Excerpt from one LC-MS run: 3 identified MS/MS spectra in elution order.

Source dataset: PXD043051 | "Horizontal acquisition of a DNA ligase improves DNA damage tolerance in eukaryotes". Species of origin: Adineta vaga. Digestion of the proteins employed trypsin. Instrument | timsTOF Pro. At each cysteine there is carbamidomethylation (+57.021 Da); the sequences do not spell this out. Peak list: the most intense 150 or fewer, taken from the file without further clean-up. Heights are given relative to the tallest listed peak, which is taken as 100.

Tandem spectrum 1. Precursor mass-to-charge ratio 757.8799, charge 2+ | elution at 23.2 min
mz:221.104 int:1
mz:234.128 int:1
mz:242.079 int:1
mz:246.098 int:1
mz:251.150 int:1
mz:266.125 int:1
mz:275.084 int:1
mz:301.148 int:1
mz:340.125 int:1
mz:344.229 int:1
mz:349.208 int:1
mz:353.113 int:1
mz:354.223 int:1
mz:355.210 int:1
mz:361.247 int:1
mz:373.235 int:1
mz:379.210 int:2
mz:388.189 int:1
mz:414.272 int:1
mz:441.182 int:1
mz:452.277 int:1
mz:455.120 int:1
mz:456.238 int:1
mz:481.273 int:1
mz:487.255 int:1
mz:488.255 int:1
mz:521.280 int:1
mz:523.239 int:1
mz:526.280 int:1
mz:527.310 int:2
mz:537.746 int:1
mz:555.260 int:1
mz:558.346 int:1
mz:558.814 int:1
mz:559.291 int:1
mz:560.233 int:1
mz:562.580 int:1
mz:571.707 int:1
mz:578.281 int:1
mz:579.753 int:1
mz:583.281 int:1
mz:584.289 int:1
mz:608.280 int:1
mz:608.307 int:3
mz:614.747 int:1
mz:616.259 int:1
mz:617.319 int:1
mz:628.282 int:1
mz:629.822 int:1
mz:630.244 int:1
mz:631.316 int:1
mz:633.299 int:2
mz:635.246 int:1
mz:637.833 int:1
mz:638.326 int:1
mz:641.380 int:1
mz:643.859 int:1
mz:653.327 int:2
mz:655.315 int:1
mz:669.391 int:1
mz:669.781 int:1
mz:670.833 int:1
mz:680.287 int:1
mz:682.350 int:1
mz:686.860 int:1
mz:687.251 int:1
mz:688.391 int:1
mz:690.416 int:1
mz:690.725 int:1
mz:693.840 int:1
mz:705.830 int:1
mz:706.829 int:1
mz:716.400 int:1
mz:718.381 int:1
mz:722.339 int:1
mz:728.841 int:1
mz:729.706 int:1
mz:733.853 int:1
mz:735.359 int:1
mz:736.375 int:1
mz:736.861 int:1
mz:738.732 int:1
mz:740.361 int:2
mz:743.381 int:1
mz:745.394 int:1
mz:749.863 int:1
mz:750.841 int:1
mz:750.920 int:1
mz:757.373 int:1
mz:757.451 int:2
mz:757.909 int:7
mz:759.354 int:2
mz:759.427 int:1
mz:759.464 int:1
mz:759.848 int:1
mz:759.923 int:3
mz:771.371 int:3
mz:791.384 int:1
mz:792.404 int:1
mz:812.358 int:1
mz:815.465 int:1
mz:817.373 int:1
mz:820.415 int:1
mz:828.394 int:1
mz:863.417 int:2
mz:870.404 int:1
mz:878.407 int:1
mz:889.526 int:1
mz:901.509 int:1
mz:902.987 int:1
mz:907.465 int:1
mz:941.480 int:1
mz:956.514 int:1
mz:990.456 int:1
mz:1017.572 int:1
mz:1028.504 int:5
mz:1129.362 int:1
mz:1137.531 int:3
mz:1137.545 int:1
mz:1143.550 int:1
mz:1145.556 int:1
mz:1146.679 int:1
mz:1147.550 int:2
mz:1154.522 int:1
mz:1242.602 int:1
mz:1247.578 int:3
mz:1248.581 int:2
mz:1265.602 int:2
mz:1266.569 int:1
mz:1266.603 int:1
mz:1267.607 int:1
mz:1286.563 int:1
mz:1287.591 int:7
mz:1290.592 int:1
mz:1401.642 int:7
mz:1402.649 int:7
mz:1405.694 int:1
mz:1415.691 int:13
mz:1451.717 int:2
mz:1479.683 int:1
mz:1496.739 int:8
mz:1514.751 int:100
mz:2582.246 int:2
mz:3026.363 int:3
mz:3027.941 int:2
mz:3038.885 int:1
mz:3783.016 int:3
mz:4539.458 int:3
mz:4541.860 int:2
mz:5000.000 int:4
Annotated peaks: y3 (361.25); b5 (487.26); y4 (521.28); y5 (608.31); b12 2+ (628.28); b7 (631.32); y6 (771.37); b9 (907.47); y8 (941.48); y9 (1028.50); y10 (1143.55); b11 (1154.52); y12 (1287.59); y13 (1415.69); p (1514.75)
Sequence: VKGSDSGLYSCTLK
ID confidence: very likely
Mods: only the fixed ones; Backbone bonds with an ion: 11 of 13; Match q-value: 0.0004
Further peaks fit a co-eluting peptide: LHQFEAHSDYIR, charge 2, m/z 758.37; its peaks: b2 (251.15); b3 (379.21); b4 (526.28); y5 (653.33); b7 (863.42); y9 (1137.53); y10 (1265.60); y11 (1402.65)

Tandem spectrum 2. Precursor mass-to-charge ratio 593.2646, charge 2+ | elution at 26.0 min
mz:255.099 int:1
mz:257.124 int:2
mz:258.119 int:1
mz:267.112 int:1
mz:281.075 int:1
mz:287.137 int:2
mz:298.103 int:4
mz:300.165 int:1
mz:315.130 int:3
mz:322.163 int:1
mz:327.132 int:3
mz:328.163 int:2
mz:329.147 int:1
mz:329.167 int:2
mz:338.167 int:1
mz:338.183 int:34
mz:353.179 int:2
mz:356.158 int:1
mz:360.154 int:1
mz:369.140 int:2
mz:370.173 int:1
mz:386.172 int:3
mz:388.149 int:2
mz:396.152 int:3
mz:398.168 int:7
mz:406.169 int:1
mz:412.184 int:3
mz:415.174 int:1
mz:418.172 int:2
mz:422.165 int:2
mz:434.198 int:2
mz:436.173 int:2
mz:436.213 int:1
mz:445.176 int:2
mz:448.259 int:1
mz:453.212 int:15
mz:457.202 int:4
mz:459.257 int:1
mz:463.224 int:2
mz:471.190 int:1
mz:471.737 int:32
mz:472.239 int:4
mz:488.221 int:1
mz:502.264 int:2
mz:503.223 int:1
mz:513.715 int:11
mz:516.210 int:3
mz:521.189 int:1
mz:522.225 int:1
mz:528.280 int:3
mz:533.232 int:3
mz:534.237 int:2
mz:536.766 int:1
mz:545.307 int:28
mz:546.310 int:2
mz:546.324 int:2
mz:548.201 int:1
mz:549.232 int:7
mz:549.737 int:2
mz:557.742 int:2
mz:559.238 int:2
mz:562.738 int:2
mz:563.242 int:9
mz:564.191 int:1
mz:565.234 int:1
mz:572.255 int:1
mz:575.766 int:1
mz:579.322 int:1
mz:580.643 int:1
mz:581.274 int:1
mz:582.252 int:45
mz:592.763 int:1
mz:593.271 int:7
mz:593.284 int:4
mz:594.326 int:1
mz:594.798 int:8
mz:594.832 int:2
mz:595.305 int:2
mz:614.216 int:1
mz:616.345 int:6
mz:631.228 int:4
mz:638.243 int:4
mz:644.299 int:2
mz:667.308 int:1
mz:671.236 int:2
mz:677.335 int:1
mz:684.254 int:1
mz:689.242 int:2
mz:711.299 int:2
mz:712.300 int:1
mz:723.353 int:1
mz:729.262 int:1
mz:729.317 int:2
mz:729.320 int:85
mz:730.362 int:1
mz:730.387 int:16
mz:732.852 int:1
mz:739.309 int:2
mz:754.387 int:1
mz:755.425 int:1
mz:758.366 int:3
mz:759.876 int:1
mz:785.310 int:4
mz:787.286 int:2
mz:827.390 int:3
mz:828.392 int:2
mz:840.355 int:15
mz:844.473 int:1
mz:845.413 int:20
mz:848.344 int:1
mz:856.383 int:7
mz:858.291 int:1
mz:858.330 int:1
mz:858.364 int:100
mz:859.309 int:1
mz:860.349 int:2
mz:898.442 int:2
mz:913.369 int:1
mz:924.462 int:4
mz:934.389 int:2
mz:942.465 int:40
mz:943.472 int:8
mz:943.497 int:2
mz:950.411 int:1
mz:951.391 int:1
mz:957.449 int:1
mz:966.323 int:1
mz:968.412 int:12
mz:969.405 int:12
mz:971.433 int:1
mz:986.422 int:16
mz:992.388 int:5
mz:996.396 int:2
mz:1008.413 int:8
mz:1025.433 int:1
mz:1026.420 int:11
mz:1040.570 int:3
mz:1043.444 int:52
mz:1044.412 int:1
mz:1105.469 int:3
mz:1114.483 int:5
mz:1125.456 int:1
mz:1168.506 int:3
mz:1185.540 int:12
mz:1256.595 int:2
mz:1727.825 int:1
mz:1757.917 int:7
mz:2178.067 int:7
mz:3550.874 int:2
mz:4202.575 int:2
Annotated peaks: internal-AGQ (257.12); a4 (300.17); internal-GQE (315.13); b4 (328.16); y2 (338.18); y5-H2O 2+ (356.16); y3 (453.21); b5 (457.20); y8-NH3 2+ (513.72); internal-EFED (521.19); y8 2+ (522.23); y9-NH3 2+ (549.23); y9-NH3 2+ isotope (549.74); y9 2+ (557.74); y4 (582.25); y5 (729.32); y6-H2O (840.36); b8 (848.34); y6 (858.36); y7-H2O (968.41); y7 (986.42); y8-H2O (1025.43); y8-NH3 (1026.42); y8 (1043.44); y9 (1114.48)
Sequence: AAGQEFEDYR
ID confidence: near certain
Mods: none; Backbone bonds with an ion: 8 of 9; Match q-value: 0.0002

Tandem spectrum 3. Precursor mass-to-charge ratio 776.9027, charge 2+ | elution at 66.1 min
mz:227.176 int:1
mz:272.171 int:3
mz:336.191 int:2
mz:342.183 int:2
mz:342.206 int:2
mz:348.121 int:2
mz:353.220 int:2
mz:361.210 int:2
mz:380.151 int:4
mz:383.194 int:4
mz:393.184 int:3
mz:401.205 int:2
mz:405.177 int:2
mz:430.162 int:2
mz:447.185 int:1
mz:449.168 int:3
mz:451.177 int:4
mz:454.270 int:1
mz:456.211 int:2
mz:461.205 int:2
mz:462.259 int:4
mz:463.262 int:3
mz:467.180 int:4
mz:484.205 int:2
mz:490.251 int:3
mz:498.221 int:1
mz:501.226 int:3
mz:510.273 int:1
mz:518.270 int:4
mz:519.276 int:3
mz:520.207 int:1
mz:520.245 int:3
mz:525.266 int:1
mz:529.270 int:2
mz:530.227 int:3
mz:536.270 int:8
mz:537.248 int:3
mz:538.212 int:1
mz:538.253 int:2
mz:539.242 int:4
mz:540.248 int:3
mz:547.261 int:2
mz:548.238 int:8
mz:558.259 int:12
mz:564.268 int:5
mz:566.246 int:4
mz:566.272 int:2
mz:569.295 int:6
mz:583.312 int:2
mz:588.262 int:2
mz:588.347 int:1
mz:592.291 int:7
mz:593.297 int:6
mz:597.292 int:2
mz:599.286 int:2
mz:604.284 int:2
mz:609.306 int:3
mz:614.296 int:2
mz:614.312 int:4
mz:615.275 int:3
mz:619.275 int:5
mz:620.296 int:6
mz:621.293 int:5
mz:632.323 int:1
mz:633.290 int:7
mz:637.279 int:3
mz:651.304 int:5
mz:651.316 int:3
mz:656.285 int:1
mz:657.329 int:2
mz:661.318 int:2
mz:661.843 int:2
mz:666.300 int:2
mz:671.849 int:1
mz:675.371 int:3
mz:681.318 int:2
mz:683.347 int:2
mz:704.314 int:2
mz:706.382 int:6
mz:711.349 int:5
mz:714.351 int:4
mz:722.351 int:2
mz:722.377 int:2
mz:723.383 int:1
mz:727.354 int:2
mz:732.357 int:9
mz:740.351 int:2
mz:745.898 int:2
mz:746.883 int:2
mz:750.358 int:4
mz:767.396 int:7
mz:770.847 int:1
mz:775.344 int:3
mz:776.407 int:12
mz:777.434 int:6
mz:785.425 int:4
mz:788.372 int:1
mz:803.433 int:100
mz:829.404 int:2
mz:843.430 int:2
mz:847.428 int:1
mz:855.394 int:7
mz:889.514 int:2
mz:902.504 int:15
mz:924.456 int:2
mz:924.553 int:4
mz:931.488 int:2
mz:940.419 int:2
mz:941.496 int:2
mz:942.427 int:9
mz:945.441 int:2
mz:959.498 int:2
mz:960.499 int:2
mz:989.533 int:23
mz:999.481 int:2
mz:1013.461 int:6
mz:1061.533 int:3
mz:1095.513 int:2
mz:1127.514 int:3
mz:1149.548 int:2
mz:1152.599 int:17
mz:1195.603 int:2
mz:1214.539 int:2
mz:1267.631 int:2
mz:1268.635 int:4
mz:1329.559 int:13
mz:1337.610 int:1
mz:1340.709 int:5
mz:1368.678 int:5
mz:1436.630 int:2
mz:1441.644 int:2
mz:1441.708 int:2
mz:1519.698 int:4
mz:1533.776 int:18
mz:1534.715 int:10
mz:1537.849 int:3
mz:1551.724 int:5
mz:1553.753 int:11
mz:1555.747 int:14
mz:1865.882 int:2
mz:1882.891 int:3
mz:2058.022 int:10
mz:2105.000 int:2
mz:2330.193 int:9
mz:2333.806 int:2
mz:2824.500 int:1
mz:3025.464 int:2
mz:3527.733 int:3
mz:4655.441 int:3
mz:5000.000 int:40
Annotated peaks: internal-PLM (342.18); internal-MTD (348.12); y3 (361.21); b4-H2O (383.19); b4 (401.21); internal-LMTD (461.21); y4 (462.26); internal-TDYS (467.18); a5 (536.27); internal-PLMTD (558.26); b5 (564.27); b6-H2O (633.29); b6 (651.30); internal-PLMTDV (657.33); y6 (706.38); y13-H2O 2+ (711.35); a7 (722.38); a7 isotope (723.38); b7-H2O (732.36); b7 (750.36); y7-H2O (785.43); y7 (803.43); b8-H2O (829.40); b8 (847.43); y8 (902.50); b9 (960.50); y9 (989.53); y10 (1152.60); y11 (1267.63); y12 (1368.68)
Sequence: LATDYSVPLMTDVK
ID confidence: near certain
Mods: none; Backbone bonds with an ion: 10 of 13; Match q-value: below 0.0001